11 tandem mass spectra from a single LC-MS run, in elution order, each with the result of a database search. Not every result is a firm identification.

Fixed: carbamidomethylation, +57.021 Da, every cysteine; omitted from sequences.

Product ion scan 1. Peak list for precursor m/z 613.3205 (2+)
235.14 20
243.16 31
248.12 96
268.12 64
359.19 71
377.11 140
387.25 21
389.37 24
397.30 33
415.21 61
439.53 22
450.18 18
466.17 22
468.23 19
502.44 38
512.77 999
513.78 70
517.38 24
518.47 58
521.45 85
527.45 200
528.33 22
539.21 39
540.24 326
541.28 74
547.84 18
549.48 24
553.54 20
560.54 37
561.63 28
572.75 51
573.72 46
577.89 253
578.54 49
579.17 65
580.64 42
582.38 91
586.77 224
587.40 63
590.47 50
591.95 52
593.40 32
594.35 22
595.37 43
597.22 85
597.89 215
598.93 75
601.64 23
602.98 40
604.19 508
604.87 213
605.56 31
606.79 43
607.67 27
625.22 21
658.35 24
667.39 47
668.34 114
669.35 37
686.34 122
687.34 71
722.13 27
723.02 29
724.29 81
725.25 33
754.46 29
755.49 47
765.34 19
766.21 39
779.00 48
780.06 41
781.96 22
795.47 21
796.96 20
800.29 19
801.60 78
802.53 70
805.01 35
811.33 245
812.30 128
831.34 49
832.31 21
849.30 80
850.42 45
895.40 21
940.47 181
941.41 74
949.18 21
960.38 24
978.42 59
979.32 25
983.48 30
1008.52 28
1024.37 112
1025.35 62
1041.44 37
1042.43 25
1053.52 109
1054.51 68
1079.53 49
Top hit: ATLESLAYQ[+0.9840]TK
Probability correct: 0.99
Lower-ranked matches: n/a
PTMs: deamidation on Q9
Elemental formula: C54H88N12O20
Calculated monoisotopic mass: 1224.6238 Da
Precursor neutral mass: 1224.626 Da
Fragment annotation:
ion	m/z
y2	248.12
y3	377.11
y4	540.24
y6	724.29
y7	811.33
y8	940.47
y9	1053.52
y9^2	527.45
y10^2	577.89
b4	415.21
b7	686.34
b9	978.42
b10	1079.53
y3-18	359.19
b3-18	268.12
b6-18	597.22
b7-18	668.34
b8-18	831.34
a4	387.25
precursor-18^2	604.19
y4+i	541.28
b7-18+i	669.35
b7+i	687.34
y6+i	725.25
y7+i	812.30
b8-18+i	832.31
y8+i	941.41
b9+i	979.32
y9+i	1054.51

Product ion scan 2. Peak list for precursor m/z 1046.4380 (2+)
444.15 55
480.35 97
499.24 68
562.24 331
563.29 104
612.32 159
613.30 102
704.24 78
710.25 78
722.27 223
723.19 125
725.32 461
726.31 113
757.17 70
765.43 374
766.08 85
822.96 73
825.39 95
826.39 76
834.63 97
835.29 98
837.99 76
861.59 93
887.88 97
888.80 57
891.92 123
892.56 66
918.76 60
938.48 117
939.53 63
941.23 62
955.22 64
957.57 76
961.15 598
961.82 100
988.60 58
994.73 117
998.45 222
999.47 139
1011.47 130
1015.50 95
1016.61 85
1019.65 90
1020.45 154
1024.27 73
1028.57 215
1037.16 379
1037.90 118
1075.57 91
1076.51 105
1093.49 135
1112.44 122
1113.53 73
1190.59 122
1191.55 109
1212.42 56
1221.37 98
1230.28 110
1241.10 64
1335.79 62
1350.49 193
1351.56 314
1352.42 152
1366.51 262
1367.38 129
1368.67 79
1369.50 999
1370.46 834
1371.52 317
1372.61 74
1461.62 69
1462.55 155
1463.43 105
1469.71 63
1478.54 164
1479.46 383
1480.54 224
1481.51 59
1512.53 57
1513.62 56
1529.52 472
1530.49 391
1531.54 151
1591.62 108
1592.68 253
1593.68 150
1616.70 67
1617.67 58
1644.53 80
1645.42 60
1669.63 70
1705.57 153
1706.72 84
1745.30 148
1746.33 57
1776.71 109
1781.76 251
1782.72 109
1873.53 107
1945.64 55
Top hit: GLFEDCPCNCIYSQEAK via the M+1 peak
Probability correct: 0.99
Lower-ranked matches: n/a
PTMs: only the fixed ones
Elemental formula: C87H131N23O31S3
Calculated monoisotopic mass: 2089.8543 Da
Precursor neutral mass: 2090.861 Da (M+1 peak)
Fragment annotation:
ion	m/z
y6	725.32
y8	998.45
y9	1112.44
y11	1369.50
y12^2	765.43
y13	1644.53
y13^2	822.96
y15^2	961.15
b6	722.27
b9	1093.49
b11	1366.51
b13	1616.70
b6-18	704.24
y5 or b5	562.24
y12 or b12	1529.52
precursor-18^2	1037.16
b6+i	723.19
y6+i	726.31
y8+i	999.47
y9+i	1113.53
b11+i	1367.38
y11+i	1370.46
b13+i	1617.67
y13+i	1645.42

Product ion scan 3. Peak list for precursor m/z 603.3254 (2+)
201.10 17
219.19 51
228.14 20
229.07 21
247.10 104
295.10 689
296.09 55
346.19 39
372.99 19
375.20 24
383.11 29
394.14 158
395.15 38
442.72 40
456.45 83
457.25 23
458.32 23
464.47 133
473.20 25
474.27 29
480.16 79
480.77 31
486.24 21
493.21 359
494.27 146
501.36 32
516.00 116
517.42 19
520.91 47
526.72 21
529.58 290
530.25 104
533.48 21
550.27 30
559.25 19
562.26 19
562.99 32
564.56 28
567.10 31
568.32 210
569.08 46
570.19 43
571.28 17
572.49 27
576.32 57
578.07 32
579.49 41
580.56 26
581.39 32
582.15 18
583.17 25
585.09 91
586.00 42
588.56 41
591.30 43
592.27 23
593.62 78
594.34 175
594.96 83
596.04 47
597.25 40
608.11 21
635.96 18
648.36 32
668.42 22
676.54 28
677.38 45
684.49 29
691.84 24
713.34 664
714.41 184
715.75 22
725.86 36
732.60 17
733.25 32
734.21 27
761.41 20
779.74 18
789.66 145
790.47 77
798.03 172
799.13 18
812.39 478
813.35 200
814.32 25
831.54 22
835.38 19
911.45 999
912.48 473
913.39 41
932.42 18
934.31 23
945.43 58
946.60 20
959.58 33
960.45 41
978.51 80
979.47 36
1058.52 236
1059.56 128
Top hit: VKN[+0.9840]GEAIVVFE
Probability correct: 0.95
Lower-ranked matches: n/a
PTMs: deamidation on N3
Elemental formula: C55H88N12O18
Calculated monoisotopic mass: 1204.6340 Da
Precursor neutral mass: 1204.636 Da
Fragment annotation:
ion	m/z
y2	295.10
y3	394.14
y4	493.21
y6	677.38
y9	978.51
b2	228.14
b7	713.34
b8	812.39
b9	911.45
b9^2	456.45
b10	1058.52
y9-18	960.45
b4-17	383.11
b6-17	583.17
precursor-18^2	594.34
y3+i	395.15
y4+i	494.27
b7+i	714.41
b8+i	813.35
b9+i	912.48
y9+i	979.47
b10+i	1059.56

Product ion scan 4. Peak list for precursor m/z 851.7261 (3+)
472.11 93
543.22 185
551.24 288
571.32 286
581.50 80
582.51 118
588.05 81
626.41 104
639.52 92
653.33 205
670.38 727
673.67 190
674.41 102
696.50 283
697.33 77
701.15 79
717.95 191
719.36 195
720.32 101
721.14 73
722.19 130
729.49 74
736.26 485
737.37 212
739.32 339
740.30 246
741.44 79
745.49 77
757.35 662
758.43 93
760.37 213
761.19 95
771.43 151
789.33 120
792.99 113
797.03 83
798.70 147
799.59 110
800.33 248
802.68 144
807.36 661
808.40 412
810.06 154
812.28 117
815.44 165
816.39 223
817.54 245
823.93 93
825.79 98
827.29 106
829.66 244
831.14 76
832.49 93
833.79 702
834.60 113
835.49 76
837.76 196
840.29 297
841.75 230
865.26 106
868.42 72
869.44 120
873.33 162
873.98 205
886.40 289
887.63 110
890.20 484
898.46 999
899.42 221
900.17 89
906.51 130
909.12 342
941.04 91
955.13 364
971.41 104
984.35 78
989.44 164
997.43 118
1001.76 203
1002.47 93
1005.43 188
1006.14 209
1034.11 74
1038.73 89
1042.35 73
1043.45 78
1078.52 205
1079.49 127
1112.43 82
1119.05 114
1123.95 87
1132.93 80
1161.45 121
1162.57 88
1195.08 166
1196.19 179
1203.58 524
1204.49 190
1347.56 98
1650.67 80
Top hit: EGENLTIEFQNAQGDVANADM[+15.9949]AAK via the M+1 peak
Probability correct: 0.99
Lower-ranked matches: n/a
PTMs: oxidation on M21
Elemental formula: C105H166N30O42S
Calculated monoisotopic mass: 2551.1497 Da
Precursor neutral mass: 2552.156 Da (M+1 peak)
Fragment annotation:
ion	m/z
y5	551.24
y7	736.26
y8	807.36
y9	906.51
y11	1078.52
y13^2	639.52
y14^2	696.50
y15^2	760.37
y16^2	833.79
y17^2	898.46
y18^2	955.13
y21^2	1119.05
b5	543.22
b7	757.35
b8	886.40
b10	1161.45
b15^2	823.93
b16^2	873.33
b17^2	909.12
b21^2	1132.93
b23^2	1203.58
y8-18	789.33
b7-18	739.32
b8-18	868.42
y19^2 or a9	1005.43
y7+i	737.37
b7+i	758.43
y8+i	808.40
y11+i	1079.49
b10+i	1162.57

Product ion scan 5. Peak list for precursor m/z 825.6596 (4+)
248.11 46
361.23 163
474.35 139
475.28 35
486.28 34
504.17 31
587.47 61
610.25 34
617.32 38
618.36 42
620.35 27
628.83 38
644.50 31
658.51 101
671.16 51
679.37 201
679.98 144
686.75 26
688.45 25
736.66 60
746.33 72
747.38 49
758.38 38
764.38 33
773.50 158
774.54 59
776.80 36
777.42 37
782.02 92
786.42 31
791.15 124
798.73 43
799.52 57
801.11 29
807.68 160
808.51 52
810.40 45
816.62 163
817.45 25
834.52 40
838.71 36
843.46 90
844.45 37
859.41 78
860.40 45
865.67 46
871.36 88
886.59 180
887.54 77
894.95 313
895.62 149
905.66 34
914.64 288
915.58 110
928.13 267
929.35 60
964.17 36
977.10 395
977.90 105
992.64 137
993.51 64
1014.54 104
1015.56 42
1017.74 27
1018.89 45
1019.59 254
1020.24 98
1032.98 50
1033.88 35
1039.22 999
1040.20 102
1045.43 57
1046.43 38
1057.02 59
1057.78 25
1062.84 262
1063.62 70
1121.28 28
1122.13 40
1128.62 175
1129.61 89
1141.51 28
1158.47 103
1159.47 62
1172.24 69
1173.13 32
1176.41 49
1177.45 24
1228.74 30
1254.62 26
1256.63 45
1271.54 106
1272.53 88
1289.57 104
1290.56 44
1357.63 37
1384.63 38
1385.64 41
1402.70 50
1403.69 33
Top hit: IAGEFVAQLKEEGVCDGAHIM[+15.9949]AIGAEENVPK via the M+1 peak
Probability correct: 0.90
Lower-ranked matches: IAGEFVAQLKEEGVCDGAH[+15.9949]IMAIGAEENVPK via the M+1 peak [0.05]
The site of the modification is ambiguous.
PTMs: oxidation on M21
Elemental formula: C142H228N38O48S2
Calculated monoisotopic mass: 3297.6010 Da
Precursor neutral mass: 3298.609 Da (M+1 peak)
Fragment annotation for the leading candidate:
ion	m/z
y7	786.42
y8	843.46
y16^2	834.52
y17^2	914.64
y18^2	964.17
y19^2	992.64
y22^3	791.15
y24^3	871.36
y25^3	894.95
y26^3	928.13
y27^3	977.10
y28^3	1020.24
y29^3	1039.22
b6	617.32
b7	688.45
b12^2	658.51
b22^2	1172.24
b22^3	782.02
b23^2	1228.74
b15-18^2	807.68
b15^2 or b8	816.62
y30^3 or b20^2	1062.84
y8+i	844.45

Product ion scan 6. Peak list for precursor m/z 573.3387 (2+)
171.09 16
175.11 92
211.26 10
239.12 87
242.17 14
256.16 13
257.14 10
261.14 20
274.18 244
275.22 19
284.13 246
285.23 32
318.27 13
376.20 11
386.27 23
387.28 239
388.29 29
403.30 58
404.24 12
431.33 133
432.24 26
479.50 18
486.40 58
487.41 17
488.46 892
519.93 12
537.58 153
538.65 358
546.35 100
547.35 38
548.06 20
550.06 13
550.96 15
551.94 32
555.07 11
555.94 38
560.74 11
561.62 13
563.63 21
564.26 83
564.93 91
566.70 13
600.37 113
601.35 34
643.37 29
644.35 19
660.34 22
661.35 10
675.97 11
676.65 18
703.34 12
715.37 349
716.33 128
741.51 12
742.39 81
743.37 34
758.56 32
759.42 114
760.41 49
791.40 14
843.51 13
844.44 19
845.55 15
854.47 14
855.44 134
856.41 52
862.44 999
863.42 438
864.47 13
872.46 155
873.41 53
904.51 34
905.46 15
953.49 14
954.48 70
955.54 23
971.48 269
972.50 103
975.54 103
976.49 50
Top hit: GLIFN[+0.9840]NVLVR
Probability correct: 0.95
Lower-ranked matches: n/a
PTMs: deamidation on N5
Elemental formula: C53H88N14O14
Calculated monoisotopic mass: 1144.6604 Da
Precursor neutral mass: 1144.663 Da
Fragment annotation:
ion	m/z
y1	175.11
y2	274.18
y3	387.28
y4	486.40
y5	600.37
y6	715.37
y7	862.44
y8	975.54
y8^2	488.46
b3	284.13
b4	431.33
b5	546.35
b6	660.34
b7	759.42
b8	872.46
b9	971.48
b6-17	643.37
b7-17	742.39
b8-17	855.44
b9-17	954.48
a4	403.30
precursor-18^2	564.26
y3+i	388.29
b4+i	432.24
y4+i	487.41
b5+i	547.35
y5+i	601.35
b6+i	661.35
y6+i	716.33
b7-17+i	743.37
b7+i	760.41
b8-17+i	856.41
y7+i	863.42
b8+i	873.41
b9-17+i	955.54
b9+i	972.50
y8+i	976.49

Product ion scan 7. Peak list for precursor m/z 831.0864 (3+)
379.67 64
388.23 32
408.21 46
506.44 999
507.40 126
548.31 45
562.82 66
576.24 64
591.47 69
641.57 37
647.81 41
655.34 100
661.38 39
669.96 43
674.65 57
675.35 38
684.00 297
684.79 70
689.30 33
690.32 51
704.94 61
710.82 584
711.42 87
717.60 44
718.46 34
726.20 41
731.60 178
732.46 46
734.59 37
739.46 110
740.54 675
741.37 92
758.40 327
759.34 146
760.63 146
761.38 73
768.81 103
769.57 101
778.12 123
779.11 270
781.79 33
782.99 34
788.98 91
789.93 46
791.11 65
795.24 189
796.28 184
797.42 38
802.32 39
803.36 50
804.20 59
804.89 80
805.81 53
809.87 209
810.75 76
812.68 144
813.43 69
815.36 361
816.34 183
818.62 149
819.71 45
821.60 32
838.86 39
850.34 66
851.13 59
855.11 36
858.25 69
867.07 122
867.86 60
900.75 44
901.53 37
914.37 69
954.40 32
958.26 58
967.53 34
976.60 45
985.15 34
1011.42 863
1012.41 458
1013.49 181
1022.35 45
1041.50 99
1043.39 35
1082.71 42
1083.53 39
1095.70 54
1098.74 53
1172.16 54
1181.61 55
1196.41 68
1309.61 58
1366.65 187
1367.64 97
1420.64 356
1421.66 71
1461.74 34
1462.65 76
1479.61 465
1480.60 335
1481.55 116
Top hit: IDSPYNTYQNLGLPVGPICSPGK via the M+1 peak
Probability correct: 0.99
Lower-ranked matches: n/a
PTMs: only the fixed ones
Elemental formula: C111H172N28O35S
Calculated monoisotopic mass: 2489.2261 Da
Precursor neutral mass: 2490.237 Da (M+1 peak)
Fragment annotation:
ion	m/z
y4	388.23
y6	661.38
y7	758.40
y8	815.36
y9	914.37
y10	1011.42
y10^2	506.44
y11^2	562.82
y12	1181.61
y12^2	591.47
y13^2	647.81
y14^2	704.94
y15^2	768.81
b5	576.24
b6	690.32
b8	954.40
b10	1196.41
b11	1309.61
b11^2	655.34
b12	1366.65
b12^2	684.00
b13	1479.61
b13^2	740.54
b14^2	788.98
b16^2	867.07
b13-18^2	731.60
y7+i	759.34
y8+i	816.34
y10+i	1012.41
b12+i	1367.64
b13+i	1480.60

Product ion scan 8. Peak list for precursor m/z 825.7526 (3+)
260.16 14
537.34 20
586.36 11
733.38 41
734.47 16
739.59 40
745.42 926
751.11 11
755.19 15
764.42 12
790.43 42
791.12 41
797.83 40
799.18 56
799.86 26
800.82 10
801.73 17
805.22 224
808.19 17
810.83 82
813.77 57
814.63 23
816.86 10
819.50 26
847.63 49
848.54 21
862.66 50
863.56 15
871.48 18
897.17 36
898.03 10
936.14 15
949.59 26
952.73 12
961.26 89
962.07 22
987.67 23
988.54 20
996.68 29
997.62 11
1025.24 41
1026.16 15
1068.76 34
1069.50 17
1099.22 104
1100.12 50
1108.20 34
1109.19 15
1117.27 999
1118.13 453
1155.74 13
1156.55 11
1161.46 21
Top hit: QLPSGAQVSFLVDHFDFPNDIK via the M+1 peak
Probability correct: 0.99
Lower-ranked matches: n/a
PTMs: none
Elemental formula: C114H168N28O34
Calculated monoisotopic mass: 2473.2278 Da
Precursor neutral mass: 2474.236 Da (M+1 peak)
Fragment annotation:
ion	m/z
y6	733.38
y14^2	847.63
y15^2	897.17
y16^2	961.26
y17^2	996.68
y18^2	1025.24
y19^2	1068.76
y20^2	1117.27
y20^3	745.42
b15^2	813.77
b15-18^2	805.22
b16-18^2	862.66
b20-18^2	1099.22
precursor-18^3	819.50
y6+i	734.47

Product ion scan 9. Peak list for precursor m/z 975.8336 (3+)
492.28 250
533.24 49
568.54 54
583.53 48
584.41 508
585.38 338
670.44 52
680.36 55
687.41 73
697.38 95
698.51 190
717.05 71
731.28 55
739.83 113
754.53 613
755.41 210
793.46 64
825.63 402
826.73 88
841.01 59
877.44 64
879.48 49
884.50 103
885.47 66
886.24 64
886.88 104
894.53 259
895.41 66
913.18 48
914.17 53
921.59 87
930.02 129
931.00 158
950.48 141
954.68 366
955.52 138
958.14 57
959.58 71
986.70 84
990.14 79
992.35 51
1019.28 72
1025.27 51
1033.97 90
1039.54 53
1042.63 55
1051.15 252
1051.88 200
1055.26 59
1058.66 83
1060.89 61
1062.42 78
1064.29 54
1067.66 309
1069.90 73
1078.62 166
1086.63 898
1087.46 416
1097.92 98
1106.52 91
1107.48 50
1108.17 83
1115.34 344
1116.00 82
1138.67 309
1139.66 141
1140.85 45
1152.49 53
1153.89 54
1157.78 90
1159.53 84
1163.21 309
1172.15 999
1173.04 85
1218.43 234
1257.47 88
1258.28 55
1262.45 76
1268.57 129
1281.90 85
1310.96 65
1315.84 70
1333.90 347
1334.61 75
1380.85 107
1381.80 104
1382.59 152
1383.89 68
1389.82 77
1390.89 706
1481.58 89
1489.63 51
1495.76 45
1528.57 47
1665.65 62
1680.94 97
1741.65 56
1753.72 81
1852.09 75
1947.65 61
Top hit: YN[+0.9840]GGVPKDELNNENLEALEAGLPNLLK
Probability correct: 0.55
Lower-ranked matches: YNGGVPKDELNNEN[+0.9840]LEALEAGLPNLLK [0.20]; YNGGVPKDELNN[+0.9840]ENLEALEAGLPNLLK [0.05]; YNGGVPKDELN[+0.9840]NENLEALEAGLPNLLK [0.05]; another sequence or form [0.15]
The site of the modification is ambiguous.
Precursor neutral mass: 2924.479 Da
Fragment annotation for the leading candidate:
ion	m/z
y5	584.41
y6	697.38
y7	754.53
y8	825.63
y9	954.68
y10	1067.66
y11	1138.67
y13	1380.85
y17	1852.09
b5	492.28
b16^2	894.53
b17^2	930.02
b18^2	986.70
b19^2	1051.15
b20^2	1086.63
b21^2	1115.34
b25^2	1333.90
y7+i	755.41
y8+i	826.73
y9+i	955.52
y11+i	1139.66

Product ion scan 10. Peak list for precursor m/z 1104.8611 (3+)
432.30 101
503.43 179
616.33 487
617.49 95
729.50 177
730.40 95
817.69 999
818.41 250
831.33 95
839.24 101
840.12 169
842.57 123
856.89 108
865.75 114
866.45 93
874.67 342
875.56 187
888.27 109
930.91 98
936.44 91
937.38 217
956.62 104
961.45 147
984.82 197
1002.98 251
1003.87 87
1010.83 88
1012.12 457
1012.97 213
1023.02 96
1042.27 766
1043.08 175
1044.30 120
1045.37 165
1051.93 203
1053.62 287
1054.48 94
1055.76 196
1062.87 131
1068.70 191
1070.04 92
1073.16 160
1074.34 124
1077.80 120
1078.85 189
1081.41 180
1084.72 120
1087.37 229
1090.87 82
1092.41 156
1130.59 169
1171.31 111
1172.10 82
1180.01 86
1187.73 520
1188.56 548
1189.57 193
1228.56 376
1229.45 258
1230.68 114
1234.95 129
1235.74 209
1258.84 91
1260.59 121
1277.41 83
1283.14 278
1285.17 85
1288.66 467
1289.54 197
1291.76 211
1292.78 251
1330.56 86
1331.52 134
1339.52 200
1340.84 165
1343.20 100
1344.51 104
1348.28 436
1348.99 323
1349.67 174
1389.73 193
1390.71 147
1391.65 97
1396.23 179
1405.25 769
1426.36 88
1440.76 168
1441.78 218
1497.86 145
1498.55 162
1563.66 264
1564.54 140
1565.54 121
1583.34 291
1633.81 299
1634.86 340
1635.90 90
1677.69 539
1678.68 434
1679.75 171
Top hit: DALEHLDAAYEN[+0.9840]GYNPFTTGCQLIIADGLK via the M+2 peak
Probability correct: 0.75
Lower-ranked matches: DALEHLDAAYENGYN[+0.9840]PFTTGCQLIIADGLK via the M+2 peak [0.10]
Precursor neutral mass: 3311.561 Da (M+2 peak)
Fragment annotation for the leading candidate:
ion	m/z
y4	432.30
y6	616.33
y7	729.50
y8	842.57
y10	1130.59
y11	1187.73
y12	1288.66
y13	1389.73
y15	1633.81
y15^2	817.69
y16^2	874.67
y18^2	984.82
y21^2	1188.56
y26^2	1441.78
b9	936.44
b11	1228.56
b14	1563.66
b15	1677.69
b18^2	1012.12
b22^2	1234.95
b23^2	1291.76
b24^2	1348.28
b27^2	1497.86
b18-18^2	1002.98
b19-18^2	1053.62
y19^2 or y28^3	1042.27
y6+i	617.49
y7+i	730.40
b11+i	1229.45
y12+i	1289.54
y13+i	1390.71
b14+i	1564.54
y15+i	1634.86
b15+i	1678.68

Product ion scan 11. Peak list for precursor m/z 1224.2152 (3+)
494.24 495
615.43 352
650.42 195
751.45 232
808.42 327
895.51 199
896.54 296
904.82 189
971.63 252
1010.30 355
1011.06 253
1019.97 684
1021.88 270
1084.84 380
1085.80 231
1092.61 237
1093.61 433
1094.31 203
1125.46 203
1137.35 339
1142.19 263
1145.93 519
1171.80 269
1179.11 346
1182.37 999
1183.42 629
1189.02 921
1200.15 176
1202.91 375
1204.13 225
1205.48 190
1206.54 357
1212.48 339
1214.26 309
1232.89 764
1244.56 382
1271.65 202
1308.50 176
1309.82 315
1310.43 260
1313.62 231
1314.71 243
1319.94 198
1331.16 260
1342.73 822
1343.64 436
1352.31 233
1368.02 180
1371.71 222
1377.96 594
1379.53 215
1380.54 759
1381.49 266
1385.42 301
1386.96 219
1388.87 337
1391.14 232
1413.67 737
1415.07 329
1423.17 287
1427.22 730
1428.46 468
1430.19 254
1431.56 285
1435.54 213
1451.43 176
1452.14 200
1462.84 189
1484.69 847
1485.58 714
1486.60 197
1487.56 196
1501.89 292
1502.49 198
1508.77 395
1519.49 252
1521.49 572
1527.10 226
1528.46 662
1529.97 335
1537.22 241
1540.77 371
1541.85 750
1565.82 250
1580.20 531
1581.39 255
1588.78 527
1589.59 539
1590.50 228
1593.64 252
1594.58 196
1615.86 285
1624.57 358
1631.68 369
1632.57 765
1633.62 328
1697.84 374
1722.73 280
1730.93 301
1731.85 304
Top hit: DMN[+0.9840]DIPHDIGTAVNVQSMVFGNMGDDSGTGVAFTR via the M+1 peak
Probability correct: 0.55
Lower-ranked matches: DMNDIPHDIGTAVN[+0.9840]VQSMVFGNMGDDSGTGVAFTR via the M+1 peak [0.25]; another sequence or form [0.20]
Precursor neutral mass: 3669.624 Da (M+1 peak)
Fragment annotation for the leading candidate:
ion	m/z
y4	494.24
y6	650.42
y7	751.45
y8	808.42
y9	895.51
y10	1010.30
y11	1125.46
y12	1182.37
y13	1313.62
y15	1484.69
y16	1631.68
y22^2	1145.93
y26^2	1309.82
y30^2	1540.77
y33^3	1142.19
b13	1380.54
b15	1593.64
b17^2	904.82
b19^2	1019.97
b20^2	1093.61
b22^2	1179.11
b23^2	1244.56
b27^2	1431.56
b31^2	1588.78
b32^2	1624.57
b33^2	1697.84
y12+i	1183.42
b13+i	1381.49
y15+i	1485.58
b15+i	1594.58

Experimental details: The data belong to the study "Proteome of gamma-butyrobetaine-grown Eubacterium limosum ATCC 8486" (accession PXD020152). The sample was taken from Eubacterium limosum. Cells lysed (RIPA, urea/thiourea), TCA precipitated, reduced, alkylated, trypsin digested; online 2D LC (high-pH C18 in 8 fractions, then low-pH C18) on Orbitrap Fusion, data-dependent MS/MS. Peptides were produced with trypsin as the protease. Mass spectrometer used: Orbitrap Fusion. Fragment masses are of low resolution, good to about 0.5 m/z.